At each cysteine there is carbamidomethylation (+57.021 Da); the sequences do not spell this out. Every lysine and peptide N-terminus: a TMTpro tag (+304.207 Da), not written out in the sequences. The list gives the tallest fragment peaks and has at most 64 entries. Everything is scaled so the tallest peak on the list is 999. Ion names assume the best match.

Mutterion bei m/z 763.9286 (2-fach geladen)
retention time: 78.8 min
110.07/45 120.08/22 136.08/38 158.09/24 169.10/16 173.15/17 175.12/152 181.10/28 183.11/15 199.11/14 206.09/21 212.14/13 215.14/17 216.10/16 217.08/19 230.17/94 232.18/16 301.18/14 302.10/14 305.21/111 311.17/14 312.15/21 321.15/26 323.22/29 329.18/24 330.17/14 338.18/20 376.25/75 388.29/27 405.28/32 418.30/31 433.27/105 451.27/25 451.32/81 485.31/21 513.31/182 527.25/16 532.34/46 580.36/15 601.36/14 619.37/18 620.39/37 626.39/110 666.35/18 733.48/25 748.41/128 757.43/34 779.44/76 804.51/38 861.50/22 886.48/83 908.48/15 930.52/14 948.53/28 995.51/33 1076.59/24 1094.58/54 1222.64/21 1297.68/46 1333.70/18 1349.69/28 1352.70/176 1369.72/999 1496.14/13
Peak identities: 136.08 -> Imm-Y, 158.09 -> y1-NH3, 175.12 -> y1, 305.21 -> whole tag, 311.17 -> int. LSQ-H2O, 312.15 -> int. SEL-H2O, 321.15 -> y2-NH3, 329.18 -> int. LSQ, 330.17 -> int. SEL, 338.18 -> y2, 405.28 -> a1, 433.27 -> b1, 451.27 -> y3, 532.34 -> b2, 601.36 -> b3-H2O, 619.37 -> b3, 666.35 -> y5, 748.41 -> b4, 779.44 -> y6, 861.50 -> b5, 908.48 -> y7, 930.52 -> b6-H2O, 948.53 -> b6, 995.51 -> y8, 1076.59 -> b7, 1094.58 -> y9
Call: QVSELSQLYR
Est. probability: 0.99
Calculated mass: 1525.8425 Da | From protein: Ankycorbin (Rai14, Q9EP71) | Taxon: Mus musculus | Observed mass: 1525.843 Da

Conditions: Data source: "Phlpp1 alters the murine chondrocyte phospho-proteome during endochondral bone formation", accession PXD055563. Sample organism: Mus musculus. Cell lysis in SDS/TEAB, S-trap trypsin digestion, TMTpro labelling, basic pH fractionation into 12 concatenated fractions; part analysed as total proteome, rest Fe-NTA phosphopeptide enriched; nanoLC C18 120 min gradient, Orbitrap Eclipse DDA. Sample details: material: chondrocytes; extract: total protein (unenriched); fraction: 03. Cleavage enzyme: trypsin.